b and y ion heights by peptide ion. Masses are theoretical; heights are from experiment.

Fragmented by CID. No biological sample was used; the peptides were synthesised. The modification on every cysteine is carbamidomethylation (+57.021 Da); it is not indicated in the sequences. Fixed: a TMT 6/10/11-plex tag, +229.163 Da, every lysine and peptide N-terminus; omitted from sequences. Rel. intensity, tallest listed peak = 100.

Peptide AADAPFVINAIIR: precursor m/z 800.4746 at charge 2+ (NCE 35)
301.207  8 <b1>, 372.244  6 <b2>, 401.287  2 <y3>, 472.324  3 <y4>, 473.298  6 <y8 2+>, 487.271  84 <b3>, 557.343  2 <y10 2+>, 558.308  18 <b4>, 586.367  3 <y5>, 655.361  3 <b5>,
699.451  4 <y6>, 802.430  1 <b6>, 901.498  12 <b7>, 945.588  2 <y8>, 1014.582  6 <b8>, 1042.641  35 <y9>, 1113.678  100 <y10>, 1128.625  4 <b9>, 1199.662  4 <b10>, 1228.705  12 <y11>,
1299.742  12 <y12>, 1312.746  3 <b11>, 1425.830  6 <b12>

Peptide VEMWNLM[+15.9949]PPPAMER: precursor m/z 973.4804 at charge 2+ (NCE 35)
458.281  12 <b2>, 589.322  12 <b3>, 700.345  6 <y6>, 775.401  12 <b4>, 797.397  100 <y7>, 889.444  19 <b5>, 944.433  12 <y8>, 1002.528  25 <b6>, 1057.517  6 <y9>, 1149.563  50 <b7>,
1171.560  6 <y10>, 1357.639  6 <y11>

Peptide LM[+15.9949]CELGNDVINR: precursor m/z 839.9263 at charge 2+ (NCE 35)
289.162  2 <y2>, 343.254  15 <b1>, 402.246  7 <y3>, 490.290  7 <b2>, 501.314  100 <y4>, 616.341  5 <y5>, 650.320  4 <b3>, 668.803  2 <y11 2+>, 730.384  6 <y6>, 779.363  20 <b4>,
787.406  18 <y7>, 892.447  12 <b5>, 900.490  24 <y8>, 949.468  4 <b6>, 1029.532  7 <y9>, 1063.511  5 <b7>, 1178.538  61 <b8>, 1189.563  13 <y10>, 1277.607  12 <b9>, 1336.598  15 <y11>,
1390.691  8 <b10>, 1504.734  10 <b11>

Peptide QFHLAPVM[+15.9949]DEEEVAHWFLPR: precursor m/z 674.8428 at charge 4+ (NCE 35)
272.172  4 <y2>, 321.682  34 <b3 2+>, 358.229  6 <b1>, 359.705  1 <y5 2+>, 378.224  35 <b4 2+>, 385.256  5 <y3>, 413.742  52 <b5 2+>, 428.235  9 <y6 2+>, 462.269  5 <b6 2+>, 463.753  9 <y7 2+>,
505.297  16 <b2>, 511.803  5 <b7 2+>, 513.288  9 <y8 2+>, 532.324  11 <y4>, 558.924  4 <y13 3+>, 577.809  9 <y9 2+>, 585.321  9 <b8 2+>, 591.947  4 <y14 3+>, 624.298  1 <y15 3+>, 642.356  34 <b3>,
647.977  29 <y16 3+>, 660.323  33 <b15 3+>, 685.672  2 <y17 3+>, 707.355  9 <b10 2+>, 718.404  17 <y5>, 722.349  11 <b16 3+>, 731.358  4 <y18 3+>, 755.440  11 <b4>, 764.365  10 <y12 2+>, 771.372  1 <b17 3+>,
771.877  10 <b11 2+>, 780.381  4 <y19 3+>, 809.066  5 <b18 3+>, 826.477  41 <b5>, 837.883  22 <y13 2+>, 841.417  5 <b19 3+>, 855.462  13 <y6>, 885.932  4 <b13 2+>, 887.417  7 <y14 2+>, 921.451  11 <b14 2+>,
926.500  5 <y7>, 935.943  100 <y15 2+>, 971.462  26 <y16 2+>, 1025.568  1 <y8>, 1028.004  7 <y17 2+>, 1154.611  2 <y9>

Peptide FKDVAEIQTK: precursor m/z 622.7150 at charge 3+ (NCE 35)
367.752  3 <b2 2+>, 376.276  18 <y1>, 377.239  6 <b1>, 424.258  5 <y5 2+>, 425.265  100 <b3 2+>, 459.777  2 <y6 2+>, 474.800  18 <b4 2+>, 477.323  29 <y2>, 510.318  23 <b5 2+>, 574.839  92 <b6 2+>,
605.382  31 <y3>, 631.381  14 <b7 2+>, 695.411  35 <b8 2+>, 718.466  20 <y4>, 745.453  4 <y9 2+>, 745.935  10 <b9 2+>, 847.509  13 <y5>, 849.523  3 <b3>, 918.546  10 <y6>, 948.592  1 <b4>,
1017.614  24 <y7>, 1019.629  3 <b5>, 1148.672  6 <b6>, 1261.756  2 <b7>

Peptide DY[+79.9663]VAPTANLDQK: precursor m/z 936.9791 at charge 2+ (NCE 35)
345.197  13 <b1>, 376.276  11 <y1>, 504.334  80 <y2>, 588.227  14 <b2>, 619.361  11 <y3>, 687.295  52 <b3>, 732.445  12 <y4>, 758.332  100 <b4>, 846.488  21 <y5>, 855.385  2 <b5>,
917.525  17 <y6>, 956.433  2 <b6>, 1018.573  4 <y7>, 1027.470  3 <b7>, 1115.626  91 <y8>, 1141.513  9 <b8>, 1186.663  37 <y9>, 1254.597  13 <b9>, 1285.731  10 <y10>, 1369.624  62 <b10>,
1497.682  5 <b11>, 1528.761  8 <y11>

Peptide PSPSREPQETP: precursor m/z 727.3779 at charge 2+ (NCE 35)
327.223  3 <b1>, 414.255  5 <b2>, 442.245  3 <b6 2+>, 490.772  1 <b7 2+>, 554.801  6 <b8 2+>, 571.272  4 <y5>, 598.340  4 <b4>, 619.322  52 <b9 2+>, 669.846  100 <b10 2+>, 700.315  4 <y6>,
754.441  1 <b5>, 856.416  1 <y7>, 883.484  6 <b6>, 943.448  1 <y8>, 1040.501  6 <y9>, 1108.595  2 <b8>, 1127.533  2 <y10>, 1237.637  3 <b9>, 1338.685  1 <b10>

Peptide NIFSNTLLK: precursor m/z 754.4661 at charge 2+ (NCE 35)
344.213  53 <b1>, 376.276  52 <y1>, 457.297  51 <b2>, 489.360  38 <y2>, 602.444  22 <y3>, 604.366  42 <b3>, 691.398  17 <b4>, 703.492  24 <y4>, 805.441  19 <b5>, 817.534  23 <y5>,
904.567  59 <y6>, 906.488  26 <b6>, 1019.572  39 <b7>, 1051.635  100 <y7>, 1132.656  45 <b8>, 1164.719  29 <y8>

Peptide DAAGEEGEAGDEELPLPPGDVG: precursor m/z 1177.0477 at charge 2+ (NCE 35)
416.234  1 <b2>, 444.209  5 <y5>, 541.262  95 <y6>, 654.346  1 <y7>, 673.335  1 <b5>, 751.398  32 <y8>, 802.378  4 <b6>, 859.399  3 <b7>, 864.483  20 <y9>, 988.442  16 <b8>,
993.525  5 <y10>, 1059.479  11 <b9>, 1116.501  10 <b10>, 1122.568  5 <y11>, 1231.528  3 <b11>, 1237.595  2 <y12>, 1294.616  7 <y13>, 1360.570  3 <b12>, 1365.653  8 <y14>, 1489.613  16 <b13>,
1494.696  1 <y15>, 1551.717  3 <y16>, 1602.697  43 <b14>, 1812.834  100 <b16>

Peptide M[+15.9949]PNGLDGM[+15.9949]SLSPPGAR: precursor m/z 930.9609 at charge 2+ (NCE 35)
377.206  17 <b1>, 497.283  33 <y5>, 873.434  83 <b6>, 988.488  100 <y10>, 1364.639  17 <b11>, 1484.716  50 <y15>

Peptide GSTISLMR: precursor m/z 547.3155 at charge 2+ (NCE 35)
175.119  34 <y1>, 287.192  9 <b1>, 306.159  5 <y2>, 374.224  9 <b2>, 419.243  5 <y3>, 475.271  27 <b3>, 506.276  14 <y4>, 588.355  39 <b4>, 619.360  11 <y5>, 675.387  77 <b5>,
720.407  16 <y6>, 788.472  100 <b6>, 807.439  16 <y7>, 919.512  66 <b7>

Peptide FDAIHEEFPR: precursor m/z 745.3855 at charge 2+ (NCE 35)
272.172  8 <y2>, 377.239  13 <b1>, 407.226  9 <b5 2+>, 419.240  42 <y3>, 471.748  15 <b6 2+>, 492.266  100 <b2>, 536.269  33 <b7 2+>, 548.283  48 <y4>, 557.270  1 <y9 2+>, 563.303  29 <b3>,
609.803  7 <b8 2+>, 658.330  4 <b9 2+>, 676.387  30 <b4>, 677.325  42 <y5>, 813.446  15 <b5>, 814.384  40 <y6>, 927.468  9 <y7>, 942.488  21 <b6>, 998.505  44 <y8>, 1071.531  21 <b7>,
1113.532  8 <y9>, 1218.599  7 <b8>, 1315.652  2 <b9>

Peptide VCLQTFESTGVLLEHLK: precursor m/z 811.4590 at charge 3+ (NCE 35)
313.713  18 <y3 2+>, 329.239  11 <b1>, 376.276  80 <y1>, 378.234  8 <y4 2+>, 434.776  6 <y5 2+>, 489.269  81 <b2>, 491.318  12 <y6 2+>, 540.853  8 <y7 2+>, 569.363  9 <y8 2+>, 602.353  27 <b3>,
619.887  6 <y9 2+>, 626.419  100 <y3>, 663.403  12 <y10 2+>, 727.924  13 <y11 2+>, 730.412  29 <b4>, 755.461  81 <y4>, 801.459  8 <y12 2+>, 831.460  20 <b5>, 868.545  49 <y5>, 916.012  9 <y14 2+>,
972.509  51 <b15 2+>, 978.528  24 <b6>, 981.629  35 <y6>, 1029.051  69 <b16 2+>, 1052.569  6 <y16 2+>, 1080.698  7 <y7>, 1107.571  24 <b7>, 1137.719  22 <y8>, 1194.603  7 <b8>, 1238.767  6 <y9>,
1295.650  5 <b9>, 1325.799  4 <y10>, 1352.672  15 <b10>, 1451.740  14 <b11>, 1454.842  2 <y11>, 1564.824  7 <b12>, 1677.908  5 <b13>, 1806.951  11 <b14>

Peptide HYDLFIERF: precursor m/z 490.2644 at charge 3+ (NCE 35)
166.086  4 <y1>, 265.650  2 <b2 2+>, 282.661  7 <y4 2+>, 322.187  10 <y2>, 323.163  100 <b3 2+>, 356.195  23 <y5 2+>, 367.229  20 <b1>, 379.705  90 <b4 2+>, 412.737  7 <y6 2+>, 451.230  52 <y3>,
453.240  54 <b5 2+>, 509.782  4 <b6 2+>, 530.292  4 <b2>, 551.782  3 <y8 2+>, 564.314  91 <y4>, 574.303  3 <b7 2+>, 645.319  36 <b3>, 652.353  10 <b8 2+>, 711.382  58 <y5>, 758.403  36 <b4>,
824.466  21 <y6>, 905.472  8 <b5>, 939.493  3 <y7>